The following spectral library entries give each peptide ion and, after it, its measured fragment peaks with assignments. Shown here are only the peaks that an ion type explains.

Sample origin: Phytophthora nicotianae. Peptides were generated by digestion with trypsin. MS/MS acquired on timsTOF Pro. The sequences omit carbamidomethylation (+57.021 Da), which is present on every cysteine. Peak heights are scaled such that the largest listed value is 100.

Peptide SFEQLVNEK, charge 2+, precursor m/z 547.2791
	207.115 [7] (a2)
	327.202 [2] (int(LVN))
	364.151 [3] (b3)
	373.171 [2] (y3-NH3)
	390.198 [20] (y3)
	405.177 [3] (int(FEQ))
	421.716 [2] (y7-NH3 2+)
	472.240 [4] (y4-NH3)
	475.189 [4] (b4-NH3)
	489.272 [17] (y4)
	492.212 [3] (b4)
	495.259 [2] (y8-NH3 2+)
	602.347 [35] (y5)
	605.294 [7] (b5)
	686.348 [3] (b6-H2O)
	704.366 [3] (b6)
	712.407 [2] (y6-H2O)
	713.386 [21] (y6-NH3)
	730.410 [54] (y6)
	841.433 [12] (y7-H2O)
	859.456 [100] (y7)
	988.504 [2] (y8-H2O)
	1006.513 [3] (y8)
Est. probability: 0.99